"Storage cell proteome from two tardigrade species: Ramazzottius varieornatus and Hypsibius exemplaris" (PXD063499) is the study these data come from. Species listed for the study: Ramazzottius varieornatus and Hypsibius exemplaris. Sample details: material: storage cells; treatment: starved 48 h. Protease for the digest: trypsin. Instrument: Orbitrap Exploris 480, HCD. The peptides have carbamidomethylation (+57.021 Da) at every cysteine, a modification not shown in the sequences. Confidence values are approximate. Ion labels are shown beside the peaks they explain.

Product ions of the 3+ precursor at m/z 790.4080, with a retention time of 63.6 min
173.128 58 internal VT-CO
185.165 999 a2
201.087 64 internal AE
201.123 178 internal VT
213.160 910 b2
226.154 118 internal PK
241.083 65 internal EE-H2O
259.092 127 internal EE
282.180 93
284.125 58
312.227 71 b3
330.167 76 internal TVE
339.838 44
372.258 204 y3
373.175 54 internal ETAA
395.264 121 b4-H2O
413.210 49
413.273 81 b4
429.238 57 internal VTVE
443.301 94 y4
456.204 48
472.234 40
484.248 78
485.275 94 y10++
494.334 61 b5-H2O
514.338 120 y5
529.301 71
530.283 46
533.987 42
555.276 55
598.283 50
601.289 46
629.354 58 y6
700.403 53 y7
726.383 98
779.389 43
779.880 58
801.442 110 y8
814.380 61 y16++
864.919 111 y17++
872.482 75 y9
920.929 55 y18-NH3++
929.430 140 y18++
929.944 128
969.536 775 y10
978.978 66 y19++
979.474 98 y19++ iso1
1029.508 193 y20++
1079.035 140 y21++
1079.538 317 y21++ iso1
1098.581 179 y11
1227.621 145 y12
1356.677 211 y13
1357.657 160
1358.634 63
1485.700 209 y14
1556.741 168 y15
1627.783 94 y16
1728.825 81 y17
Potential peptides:
* IVVTVETAAEEEEPATADAAPKK (confidence 0.99)
Modifications: none
Molecular formula: C102H169N25O39
Theoretical neutral mass: 2368.2010 Da
Bond coverage: 19 of 22
Source protein: Uncharacterized protein (BV898_06842, A0A1W0WVI5)
Taxon: Hypsibius exemplaris
Residues whose order the peaks leave open: I1-V2, P21-K23